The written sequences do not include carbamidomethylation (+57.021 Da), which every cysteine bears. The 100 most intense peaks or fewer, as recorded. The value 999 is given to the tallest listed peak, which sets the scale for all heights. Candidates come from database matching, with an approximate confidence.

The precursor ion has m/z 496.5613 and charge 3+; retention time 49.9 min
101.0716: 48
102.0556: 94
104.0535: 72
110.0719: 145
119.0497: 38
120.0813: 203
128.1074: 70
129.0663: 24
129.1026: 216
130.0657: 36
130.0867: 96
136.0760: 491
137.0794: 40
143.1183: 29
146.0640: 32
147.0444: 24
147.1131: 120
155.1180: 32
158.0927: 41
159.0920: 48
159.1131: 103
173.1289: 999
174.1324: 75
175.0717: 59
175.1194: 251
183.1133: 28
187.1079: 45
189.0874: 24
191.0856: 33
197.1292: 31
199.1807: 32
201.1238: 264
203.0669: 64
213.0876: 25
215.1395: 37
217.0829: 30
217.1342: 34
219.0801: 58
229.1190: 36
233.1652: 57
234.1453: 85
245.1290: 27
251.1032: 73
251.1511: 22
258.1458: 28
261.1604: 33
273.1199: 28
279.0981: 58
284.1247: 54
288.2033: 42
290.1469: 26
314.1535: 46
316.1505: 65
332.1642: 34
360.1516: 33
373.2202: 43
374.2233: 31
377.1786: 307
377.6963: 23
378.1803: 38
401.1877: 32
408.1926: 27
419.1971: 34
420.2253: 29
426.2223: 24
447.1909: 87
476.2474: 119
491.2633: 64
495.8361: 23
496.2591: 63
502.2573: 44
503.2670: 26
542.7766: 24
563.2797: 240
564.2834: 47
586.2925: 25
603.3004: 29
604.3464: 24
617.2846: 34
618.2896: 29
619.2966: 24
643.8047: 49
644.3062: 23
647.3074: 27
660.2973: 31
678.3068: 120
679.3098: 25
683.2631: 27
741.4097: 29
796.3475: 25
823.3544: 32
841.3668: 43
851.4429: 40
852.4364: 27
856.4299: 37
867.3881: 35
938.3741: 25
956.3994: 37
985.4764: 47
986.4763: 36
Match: TVMSLDYDSVSDR
Probability: 99%
Chemical formula: C61H98N16O25S
Calculated monoisotopic mass: 1486.6610 Da
Error: +0.7 ppm
Matched intensity: 60%
Cleavages seen: 11 of 12
Protein match: Low-density lipoprotein receptor-related protein 2 (LRP2, P98164)
Position in protein: 2420-2432
Taxon: Homo sapiens
Residues the ladder does not order: T1-V2
Marked peaks:
  104.0535 immonium M
  136.0760 immonium Y
  137.0794 immonium Y isotope
  158.0927 y1-NH3
  159.1131 int SV-CO
  173.1289 a2
  174.1324 a2 isotope
  175.0717 int DS-CO
  175.1194 y1
  183.1133 b2-H2O
  187.1079 int SV
  191.0856 int MS-CO
  201.1238 b2
  203.0669 int DS
  219.0801 int MS
  229.1190 int LD
  251.1032 int DY-CO
  273.1199 y2-NH3
  279.0981 int DY
  290.1469 y2
  314.1535 b3-H2O
  316.1505 int SLD
  332.1642 b3
  360.1516 y3-NH3
  377.1786 y3
  378.1803 y3 isotope
  401.1877 b4-H2O
  419.1971 b4
  447.1909 int MSLD
  476.2474 y4
  563.2797 y5
  564.2834 y5 isotope
  647.3074 b6
  660.2973 y6-H2O
  678.3068 y6
  679.3098 y6 isotope
  823.3544 y7-H2O
  841.3668 y7
  956.3994 y8

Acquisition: The sample was sourced from Homo sapiens. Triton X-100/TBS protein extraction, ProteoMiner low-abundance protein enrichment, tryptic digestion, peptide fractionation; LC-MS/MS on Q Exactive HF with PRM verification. Sample conditions: material: kidney tissue; method: LC-MS/MS, Q Exactive HF. Proteolysis was carried out with trypsin. Which fragmentation method? HCD.